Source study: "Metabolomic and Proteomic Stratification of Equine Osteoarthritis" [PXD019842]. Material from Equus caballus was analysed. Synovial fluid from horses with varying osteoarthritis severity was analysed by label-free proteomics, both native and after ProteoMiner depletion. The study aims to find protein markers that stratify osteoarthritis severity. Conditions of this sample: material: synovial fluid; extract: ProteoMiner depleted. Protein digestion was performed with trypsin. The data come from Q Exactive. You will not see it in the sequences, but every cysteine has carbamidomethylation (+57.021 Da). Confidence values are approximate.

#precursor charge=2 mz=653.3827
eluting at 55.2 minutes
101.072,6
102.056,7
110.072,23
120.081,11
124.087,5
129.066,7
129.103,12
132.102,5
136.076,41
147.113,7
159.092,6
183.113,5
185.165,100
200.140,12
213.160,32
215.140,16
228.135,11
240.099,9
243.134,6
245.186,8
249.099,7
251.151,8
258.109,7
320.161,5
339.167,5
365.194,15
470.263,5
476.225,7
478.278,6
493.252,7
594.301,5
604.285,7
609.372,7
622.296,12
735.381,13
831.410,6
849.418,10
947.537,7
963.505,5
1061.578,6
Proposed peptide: VIEQVQHINLL
P(correct): 99%
Modifications: none; Chemical formula: C59H100N16O17; Theoretical neutral mass: 1304.7452 Da; Precursor error: +4.3 ppm; Matched intensity: 63%; Bonds covered: 6 of 10; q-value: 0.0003; Protein's organism: Equus caballus; Neutral mass: 1304.751 Da; Termini: one end was not made by the enzyme
Matched peaks: 101.072 imm. Q, 102.056 imm. E, 110.072 imm. H, 132.102 y1, 185.165 a2, 200.140 int. QV-28, 213.160 b2, 215.140 int. IE-28, 228.135 int. QV, 240.099 int. EQ-18, 243.134 int. IE, 245.186 y2, 251.151 int. HI, 258.109 int. EQ, 365.194 int. VQH, 470.263 b4, 478.278 int. VQHI, 493.252 int. QVQH, 609.372 y5, 947.537 b8, 1061.578 b9